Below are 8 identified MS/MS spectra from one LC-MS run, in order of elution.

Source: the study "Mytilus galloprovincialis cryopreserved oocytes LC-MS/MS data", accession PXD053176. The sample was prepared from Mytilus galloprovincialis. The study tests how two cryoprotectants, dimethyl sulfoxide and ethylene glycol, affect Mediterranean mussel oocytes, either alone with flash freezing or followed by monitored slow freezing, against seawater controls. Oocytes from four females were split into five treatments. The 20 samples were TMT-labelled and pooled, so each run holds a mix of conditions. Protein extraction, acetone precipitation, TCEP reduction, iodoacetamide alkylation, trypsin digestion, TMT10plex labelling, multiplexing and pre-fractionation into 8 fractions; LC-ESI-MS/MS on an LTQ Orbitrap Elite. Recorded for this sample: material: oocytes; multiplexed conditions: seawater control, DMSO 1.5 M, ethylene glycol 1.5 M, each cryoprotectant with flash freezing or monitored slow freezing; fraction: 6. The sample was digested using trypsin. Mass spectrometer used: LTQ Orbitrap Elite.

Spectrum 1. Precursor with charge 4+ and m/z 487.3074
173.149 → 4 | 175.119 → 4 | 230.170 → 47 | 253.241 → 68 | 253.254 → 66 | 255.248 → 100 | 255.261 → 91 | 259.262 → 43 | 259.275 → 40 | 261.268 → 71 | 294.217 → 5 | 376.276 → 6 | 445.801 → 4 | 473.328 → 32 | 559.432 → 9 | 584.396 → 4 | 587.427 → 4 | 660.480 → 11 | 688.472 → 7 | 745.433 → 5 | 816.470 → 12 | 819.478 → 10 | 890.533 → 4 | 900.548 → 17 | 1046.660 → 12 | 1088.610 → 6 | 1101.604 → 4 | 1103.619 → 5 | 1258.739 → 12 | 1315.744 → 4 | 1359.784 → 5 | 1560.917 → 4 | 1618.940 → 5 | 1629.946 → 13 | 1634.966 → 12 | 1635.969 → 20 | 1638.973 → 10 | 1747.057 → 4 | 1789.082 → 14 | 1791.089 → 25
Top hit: (tmt)-K(tmt)TPDSEK(tmt)PK(tmt)
ID confidence: 90%
Protein's organism: Mytilus galloprovincialis | Residues whose order the peaks leave open: P3-D4, S5-K7
Fragment ions:
173.149 → 4 [?] | 175.119 → 4 [?] | 230.170 → 47 [whole tag] | 253.241 → 68 [?] | 253.254 → 66 [?] | 255.248 → 100 [?] | 255.261 → 91 [?] | 259.262 → 43 [?] | 259.275 → 40 [?] | 261.268 → 71 [?] | 294.217 → 5 [b1++] | 376.276 → 6 [y1] | 445.801 → 4 [?] | 473.328 → 32 [y2] | 559.432 → 9 [a1] | 584.396 → 4 [?] | 587.427 → 4 [b1] | 660.480 → 11 [a2] | 688.472 → 7 [b2] | 745.433 → 5 [?] | 816.470 → 12 [?] | 819.478 → 10 [?] | 890.533 → 4 [?] | 900.548 → 17 [b4] | 1046.660 → 12 [y5] | 1088.610 → 6 [?] | 1101.604 → 4 [?] | 1103.619 → 5 [?] | 1258.739 → 12 [y7] | 1315.744 → 4 [?] | 1359.784 → 5 [y8] | 1560.917 → 4 [?] | 1618.940 → 5 [?] | 1629.946 → 13 [?] | 1634.966 → 12 [?] | 1635.969 → 20 [?] | 1638.973 → 10 [?] | 1747.057 → 4 [?] | 1789.082 → 14 [?] | 1791.089 → 25 [?]

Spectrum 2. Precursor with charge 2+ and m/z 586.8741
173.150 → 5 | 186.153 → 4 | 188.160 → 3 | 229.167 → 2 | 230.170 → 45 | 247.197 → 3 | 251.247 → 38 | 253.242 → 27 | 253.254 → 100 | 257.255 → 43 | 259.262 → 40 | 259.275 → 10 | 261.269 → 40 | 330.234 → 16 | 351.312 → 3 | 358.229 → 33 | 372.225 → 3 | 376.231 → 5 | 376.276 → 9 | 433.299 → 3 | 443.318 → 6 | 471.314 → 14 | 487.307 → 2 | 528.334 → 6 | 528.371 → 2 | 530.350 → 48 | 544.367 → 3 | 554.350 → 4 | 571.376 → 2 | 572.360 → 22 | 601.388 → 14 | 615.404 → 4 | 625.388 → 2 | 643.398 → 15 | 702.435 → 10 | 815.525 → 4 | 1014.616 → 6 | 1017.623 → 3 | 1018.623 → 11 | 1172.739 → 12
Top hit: (tmt)-QLTAPGK(tmt)
ID confidence: 99%
Protein's organism: Mytilus galloprovincialis | Residues whose order the peaks leave open: none
Fragment ions:
173.150 → 5 [?] | 186.153 → 4 [?] | 188.160 → 3 [?] | 229.167 → 2 [?] | 230.170 → 45 [whole tag] | 247.197 → 3 [?] | 251.247 → 38 [?] | 253.242 → 27 [?] | 253.254 → 100 [?] | 257.255 → 43 [?] | 259.262 → 40 [?] | 259.275 → 10 [?] | 261.269 → 40 [?] | 330.234 → 16 [a1] | 351.312 → 3 [?] | 358.229 → 33 [b1] | 372.225 → 3 [?] | 376.231 → 5 [?] | 376.276 → 9 [y1] | 433.299 → 3 [y2] | 443.318 → 6 [a2] | 471.314 → 14 [b2] | 487.307 → 2 [?] | 528.334 → 6 [?] | 528.371 → 2 [?] | 530.350 → 48 [y3] | 544.367 → 3 [a3] | 554.350 → 4 [b3-H2O] | 571.376 → 2 [?] | 572.360 → 22 [b3] | 601.388 → 14 [y4] | 615.404 → 4 [a4] | 625.388 → 2 [b4-H2O] | 643.398 → 15 [b4] | 702.435 → 10 [y5] | 815.525 → 4 [y6] | 1014.616 → 6 [?] | 1017.623 → 3 [?] | 1018.623 → 11 [?] | 1172.739 → 12 [parent]

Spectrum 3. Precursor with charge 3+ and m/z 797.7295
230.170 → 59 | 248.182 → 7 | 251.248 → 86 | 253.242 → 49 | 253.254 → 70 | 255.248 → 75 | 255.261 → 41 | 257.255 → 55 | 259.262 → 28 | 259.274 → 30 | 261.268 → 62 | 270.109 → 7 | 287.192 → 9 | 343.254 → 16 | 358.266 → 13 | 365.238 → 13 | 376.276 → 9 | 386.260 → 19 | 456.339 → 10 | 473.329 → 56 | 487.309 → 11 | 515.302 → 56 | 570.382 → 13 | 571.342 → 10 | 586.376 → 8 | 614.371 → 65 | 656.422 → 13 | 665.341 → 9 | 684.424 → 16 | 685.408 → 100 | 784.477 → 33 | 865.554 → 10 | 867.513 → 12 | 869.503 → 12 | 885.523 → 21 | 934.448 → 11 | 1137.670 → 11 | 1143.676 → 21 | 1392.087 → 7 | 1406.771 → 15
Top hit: (tmt)-IINNNAVNVDM(ox)NSGHFSGSR
ID confidence: 90%
Protein's organism: Mytilus galloprovincialis | Residues whose order the peaks leave open: N5-A6, V7-R20
Fragment ions:
230.170 → 59 [whole tag] | 248.182 → 7 [?] | 251.248 → 86 [?] | 253.242 → 49 [?] | 253.254 → 70 [?] | 255.248 → 75 [?] | 255.261 → 41 [?] | 257.255 → 55 [?] | 259.262 → 28 [?] | 259.274 → 30 [?] | 261.268 → 62 [?] | 270.109 → 7 [?] | 287.192 → 9 [?] | 343.254 → 16 [b1] | 358.266 → 13 [?] | 365.238 → 13 [?] | 376.276 → 9 [?] | 386.260 → 19 [?] | 456.339 → 10 [b2] | 473.329 → 56 [?] | 487.309 → 11 [?] | 515.302 → 56 [?] | 570.382 → 13 [b3] | 571.342 → 10 [?] | 586.376 → 8 [?] | 614.371 → 65 [?] | 656.422 → 13 [?] | 665.341 → 9 [?] | 684.424 → 16 [b4] | 685.408 → 100 [?] | 784.477 → 33 [?] | 865.554 → 10 [?] | 867.513 → 12 [?] | 869.503 → 12 [b6] | 885.523 → 21 [?] | 934.448 → 11 [?] | 1137.670 → 11 [?] | 1143.676 → 21 [?] | 1392.087 → 7 [?] | 1406.771 → 15 [?]

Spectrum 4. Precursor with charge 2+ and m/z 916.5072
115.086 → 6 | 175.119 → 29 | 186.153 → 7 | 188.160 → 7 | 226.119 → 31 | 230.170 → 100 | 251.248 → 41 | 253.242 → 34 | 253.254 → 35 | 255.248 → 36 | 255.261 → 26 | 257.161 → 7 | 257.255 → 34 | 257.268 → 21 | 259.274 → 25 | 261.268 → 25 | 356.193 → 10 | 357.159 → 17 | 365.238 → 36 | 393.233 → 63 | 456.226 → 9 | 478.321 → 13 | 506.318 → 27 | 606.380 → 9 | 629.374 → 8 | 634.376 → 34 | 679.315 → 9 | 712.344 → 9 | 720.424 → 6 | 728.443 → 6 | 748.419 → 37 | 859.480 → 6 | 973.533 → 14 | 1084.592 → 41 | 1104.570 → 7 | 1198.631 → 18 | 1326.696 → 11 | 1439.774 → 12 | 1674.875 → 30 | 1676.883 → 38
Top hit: (tmt)-YIQNPQMVQQVVR
ID confidence: 99%
Protein's organism: Mytilus galloprovincialis | Residues whose order the peaks leave open: P5-Q6, Q9-V12
Fragment ions:
115.086 → 6 [?] | 175.119 → 29 [y1] | 186.153 → 7 [?] | 188.160 → 7 [?] | 226.119 → 31 [internal PQ] | 230.170 → 100 [whole tag] | 251.248 → 41 [?] | 253.242 → 34 [?] | 253.254 → 35 [?] | 255.248 → 36 [?] | 255.261 → 26 [?] | 257.161 → 7 [y2-NH3] | 257.255 → 34 [?] | 257.268 → 21 [?] | 259.274 → 25 [?] | 261.268 → 25 [?] | 356.193 → 10 [internal IQN] | 357.159 → 17 [internal PQM] | 365.238 → 36 [a1] | 393.233 → 63 [b1] | 456.226 → 9 [internal PQMV] | 478.321 → 13 [a2] | 506.318 → 27 [b2] | 606.380 → 9 [a3] | 629.374 → 8 [y5] | 634.376 → 34 [b3] | 679.315 → 9 [?] | 712.344 → 9 [internal PQMVQQ] | 720.424 → 6 [a4] | 728.443 → 6 [y6] | 748.419 → 37 [b4] | 859.480 → 6 [y7] | 973.533 → 14 [b6] | 1084.592 → 41 [y9] | 1104.570 → 7 [b7] | 1198.631 → 18 [y10] | 1326.696 → 11 [y11] | 1439.774 → 12 [y12] | 1674.875 → 30 [?] | 1676.883 → 38 [?]

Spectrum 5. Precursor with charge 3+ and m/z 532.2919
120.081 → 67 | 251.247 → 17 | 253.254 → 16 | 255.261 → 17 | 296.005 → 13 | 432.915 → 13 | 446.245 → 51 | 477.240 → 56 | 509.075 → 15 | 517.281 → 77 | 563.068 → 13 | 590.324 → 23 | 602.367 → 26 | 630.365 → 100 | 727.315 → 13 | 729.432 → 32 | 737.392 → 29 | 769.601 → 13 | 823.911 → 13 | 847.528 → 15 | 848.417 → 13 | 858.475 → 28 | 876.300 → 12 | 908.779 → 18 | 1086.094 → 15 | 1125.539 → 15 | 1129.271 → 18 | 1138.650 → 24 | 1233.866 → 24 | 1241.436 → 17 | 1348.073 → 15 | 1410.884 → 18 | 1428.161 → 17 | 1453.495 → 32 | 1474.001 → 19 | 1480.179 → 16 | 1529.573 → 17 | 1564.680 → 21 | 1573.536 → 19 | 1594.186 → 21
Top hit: (tmt)-SEALVEFIASGSR
ID confidence: 99%
Protein's organism: Mytilus galloprovincialis | Residues whose order the peaks leave open: S1-E2, A9-R13
Fragment ions:
120.081 → 67 [imm F] | 251.247 → 17 [?] | 253.254 → 16 [?] | 255.261 → 17 [?] | 296.005 → 13 [?] | 432.915 → 13 [?] | 446.245 → 51 [b2] | 477.240 → 56 [y5] | 509.075 → 15 [?] | 517.281 → 77 [b3] | 563.068 → 13 [?] | 590.324 → 23 [y6] | 602.367 → 26 [a4] | 630.365 → 100 [b4] | 727.315 → 13 [?] | 729.432 → 32 [b5] | 737.392 → 29 [y7] | 769.601 → 13 [?] | 823.911 → 13 [?] | 847.528 → 15 [?] | 848.417 → 13 [y8-H2O] | 858.475 → 28 [b6] | 876.300 → 12 [?] | 908.779 → 18 [?] | 1086.094 → 15 [?] | 1125.539 → 15 [?] | 1129.271 → 18 [?] | 1138.650 → 24 [?] | 1233.866 → 24 [?] | 1241.436 → 17 [?] | 1348.073 → 15 [?] | 1410.884 → 18 [?] | 1428.161 → 17 [?] | 1453.495 → 32 [?] | 1474.001 → 19 [?] | 1480.179 → 16 [?] | 1529.573 → 17 [?] | 1564.680 → 21 [?] | 1573.536 → 19 [?] | 1594.186 → 21 [?]

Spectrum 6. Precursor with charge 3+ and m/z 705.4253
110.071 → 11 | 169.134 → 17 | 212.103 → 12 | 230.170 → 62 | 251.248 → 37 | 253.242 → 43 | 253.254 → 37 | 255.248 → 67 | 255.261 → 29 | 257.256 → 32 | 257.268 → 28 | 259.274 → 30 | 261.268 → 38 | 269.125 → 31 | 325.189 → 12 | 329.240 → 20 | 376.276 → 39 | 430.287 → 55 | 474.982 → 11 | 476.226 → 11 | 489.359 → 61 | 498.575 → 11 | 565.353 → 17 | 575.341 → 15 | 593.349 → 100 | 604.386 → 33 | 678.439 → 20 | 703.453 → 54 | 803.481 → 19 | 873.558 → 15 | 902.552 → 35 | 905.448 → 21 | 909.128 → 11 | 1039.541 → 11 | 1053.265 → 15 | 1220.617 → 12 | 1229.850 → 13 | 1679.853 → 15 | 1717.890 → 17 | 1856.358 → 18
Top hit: (tmt)-VTYLPVQPNGIVDLK(tmt)
ID confidence: 99%
Protein's organism: Mytilus galloprovincialis | Residues whose order the peaks leave open: L4-P5, Q7-N9, G10-I11
Fragment ions:
110.071 → 11 [?] | 169.134 → 17 [?] | 212.103 → 12 [internal PN] | 230.170 → 62 [whole tag] | 251.248 → 37 [?] | 253.242 → 43 [?] | 253.254 → 37 [?] | 255.248 → 67 [?] | 255.261 → 29 [?] | 257.256 → 32 [?] | 257.268 → 28 [?] | 259.274 → 30 [?] | 261.268 → 38 [?] | 269.125 → 31 [internal PNG] | 325.189 → 12 [internal PVQ] | 329.240 → 20 [b1] | 376.276 → 39 [y1] | 430.287 → 55 [b2] | 474.982 → 11 [?] | 476.226 → 11 [?] | 489.359 → 61 [y2] | 498.575 → 11 [?] | 565.353 → 17 [a3] | 575.341 → 15 [b3-H2O] | 593.349 → 100 [b3] | 604.386 → 33 [y3] | 678.439 → 20 [?] | 703.453 → 54 [y4] | 803.481 → 19 [b5] | 873.558 → 15 [y6] | 902.552 → 35 [b6] | 905.448 → 21 [?] | 909.128 → 11 [?] | 1039.541 → 11 [?] | 1053.265 → 15 [?] | 1220.617 → 12 [?] | 1229.850 → 13 [?] | 1679.853 → 15 [?] | 1717.890 → 17 [?] | 1856.358 → 18 [?]

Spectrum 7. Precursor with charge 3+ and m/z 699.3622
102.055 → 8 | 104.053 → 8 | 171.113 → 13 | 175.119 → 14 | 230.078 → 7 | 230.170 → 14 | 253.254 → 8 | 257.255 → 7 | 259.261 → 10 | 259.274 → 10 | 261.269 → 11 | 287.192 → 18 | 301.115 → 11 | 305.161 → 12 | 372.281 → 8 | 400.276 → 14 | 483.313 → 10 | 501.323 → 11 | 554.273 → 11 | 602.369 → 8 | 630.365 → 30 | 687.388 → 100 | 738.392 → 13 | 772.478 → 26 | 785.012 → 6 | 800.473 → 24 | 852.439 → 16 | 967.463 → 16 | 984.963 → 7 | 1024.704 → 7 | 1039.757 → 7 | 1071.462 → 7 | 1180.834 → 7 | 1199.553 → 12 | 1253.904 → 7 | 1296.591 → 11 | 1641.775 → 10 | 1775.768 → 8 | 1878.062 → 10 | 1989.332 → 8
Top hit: (tmt)-GITEGLPTMDNAITMFR
ID confidence: 99%
Residues whose order the peaks leave open: T8-M9, A12-I13, T14-F16
Fragment ions:
102.055 → 8 [imm E] | 104.053 → 8 [imm M] | 171.113 → 13 [internal GL] | 175.119 → 14 [y1] | 230.078 → 7 [internal DN] | 230.170 → 14 [whole tag] | 253.254 → 8 [?] | 257.255 → 7 [?] | 259.261 → 10 [?] | 259.274 → 10 [?] | 261.269 → 11 [?] | 287.192 → 18 [b1] | 301.115 → 11 [internal DNA] | 305.161 → 12 [y2-NH3] | 372.281 → 8 [a2] | 400.276 → 14 [b2] | 483.313 → 10 [b3-H2O] | 501.323 → 11 [b3] | 554.273 → 11 [y4] | 602.369 → 8 [a4] | 630.365 → 30 [b4] | 687.388 → 100 [b5] | 738.392 → 13 [y6] | 772.478 → 26 [a6] | 785.012 → 6 [?] | 800.473 → 24 [b6] | 852.439 → 16 [y7] | 967.463 → 16 [y8] | 984.963 → 7 [?] | 1024.704 → 7 [?] | 1039.757 → 7 [?] | 1071.462 → 7 [?] | 1180.834 → 7 [?] | 1199.553 → 12 [y10] | 1253.904 → 7 [?] | 1296.591 → 11 [y11] | 1641.775 → 10 [?] | 1775.768 → 8 [?] | 1878.062 → 10 [?] | 1989.332 → 8 [?]

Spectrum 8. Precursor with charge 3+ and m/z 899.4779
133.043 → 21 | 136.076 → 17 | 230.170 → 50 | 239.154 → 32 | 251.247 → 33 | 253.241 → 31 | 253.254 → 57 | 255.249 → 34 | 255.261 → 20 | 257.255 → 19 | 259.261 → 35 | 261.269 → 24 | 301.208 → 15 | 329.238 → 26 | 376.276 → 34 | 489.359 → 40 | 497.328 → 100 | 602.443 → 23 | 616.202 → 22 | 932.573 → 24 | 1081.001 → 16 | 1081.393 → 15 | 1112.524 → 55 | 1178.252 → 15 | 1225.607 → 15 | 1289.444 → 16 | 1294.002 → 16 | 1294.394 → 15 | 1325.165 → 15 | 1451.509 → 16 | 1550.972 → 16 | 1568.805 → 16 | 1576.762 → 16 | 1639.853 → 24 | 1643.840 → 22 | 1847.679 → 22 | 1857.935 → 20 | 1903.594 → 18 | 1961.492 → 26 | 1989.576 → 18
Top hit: (tmt)-VPAPNC(cam)EDIFYAGTGC(cam)LLLK(tmt)
ID confidence: 90%
Protein's organism: Mytilus galloprovincialis | Residues whose order the peaks leave open: P2-A3, P4-D8, F10-T14, G15-L17
Fragment ions:
133.043 → 21 [imm C(cam)] | 136.076 → 17 [imm Y] | 230.170 → 50 [whole tag] | 239.154 → 32 [?] | 251.247 → 33 [?] | 253.241 → 31 [?] | 253.254 → 57 [?] | 255.249 → 34 [?] | 255.261 → 20 [?] | 257.255 → 19 [?] | 259.261 → 35 [?] | 261.269 → 24 [?] | 301.208 → 15 [?] | 329.238 → 26 [b1] | 376.276 → 34 [y1] | 489.359 → 40 [y2] | 497.328 → 100 [b3] | 602.443 → 23 [y3] | 616.202 → 22 [internal PNC(cam)ED] | 932.573 → 24 [y6] | 1081.001 → 16 [?] | 1081.393 → 15 [?] | 1112.524 → 55 [b8] | 1178.252 → 15 [?] | 1225.607 → 15 [b9] | 1289.444 → 16 [?] | 1294.002 → 16 [?] | 1294.394 → 15 [?] | 1325.165 → 15 [?] | 1451.509 → 16 [?] | 1550.972 → 16 [?] | 1568.805 → 16 [?] | 1576.762 → 16 [?] | 1639.853 → 24 [?] | 1643.840 → 22 [?] | 1847.679 → 22 [?] | 1857.935 → 20 [?] | 1903.594 → 18 [?] | 1961.492 → 26 [?] | 1989.576 → 18 [?]